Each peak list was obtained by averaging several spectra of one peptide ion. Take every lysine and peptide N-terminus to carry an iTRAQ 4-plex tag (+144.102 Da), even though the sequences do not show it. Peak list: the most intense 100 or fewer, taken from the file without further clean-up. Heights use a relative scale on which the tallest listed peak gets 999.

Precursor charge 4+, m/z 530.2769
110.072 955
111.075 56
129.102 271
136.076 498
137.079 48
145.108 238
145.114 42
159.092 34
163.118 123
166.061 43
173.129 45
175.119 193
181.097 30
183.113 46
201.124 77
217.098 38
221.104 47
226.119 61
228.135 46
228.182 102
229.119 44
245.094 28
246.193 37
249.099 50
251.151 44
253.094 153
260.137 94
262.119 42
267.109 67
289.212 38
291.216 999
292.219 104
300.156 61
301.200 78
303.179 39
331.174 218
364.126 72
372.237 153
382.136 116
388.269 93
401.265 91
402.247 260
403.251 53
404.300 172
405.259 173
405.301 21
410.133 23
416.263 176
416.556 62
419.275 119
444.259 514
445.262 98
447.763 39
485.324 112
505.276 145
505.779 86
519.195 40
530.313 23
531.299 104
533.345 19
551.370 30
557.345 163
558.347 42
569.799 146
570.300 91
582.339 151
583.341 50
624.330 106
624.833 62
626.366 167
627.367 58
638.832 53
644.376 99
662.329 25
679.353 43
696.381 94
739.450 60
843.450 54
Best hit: DALISLHDEHFNYQK
Posterior probability: 99%
Other possibilities: none found
Chemical formula: C90[13C]6H144N24[15N]2O28 | Share of listed intensity explained: 73% | Bonds covered: 13 of 14 | Residues the ladder does not order: L6-H7
Ion assignments: y1 (291.216); imm. H (110.072); b3 (444.259); imm. Y (136.076); y2-NH3 (402.247); whole tag (145.108); b2 (331.174); a3 (416.263); b5-H2O (626.366); b4 (557.345); int HD (253.094); y3 (582.339); b9++ (569.799); b8++ (505.276); y2 (419.275); int HDE (382.136); y1 iso1 (292.219); b5 (644.376); b3 iso1 (445.262); b1 (260.137); y4 (696.381); b9++ iso1 (570.300); y2-H2O (401.265); b8++ iso1 (505.779); int IS (201.124); int HDE-H2O (364.126); int EH (267.109); b6-H2O (739.450); b5-H2O iso1 (627.367); imm. H iso1 (111.075); y5 (843.450); y2-NH3 iso1 (403.251); y3 iso1 (583.341); int EH-H2O (249.099); imm. Y iso1 (137.079); int IS-H2O (183.113); int IS-CO (173.129); int LH (251.151); y4-NH3 (679.353); int FN (262.119); b4 iso1 (558.347); int HDEH (519.195); a2 (303.179); b7++ (447.763)

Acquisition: Species: Plasmodium falciparum. Fragmentation by HCD.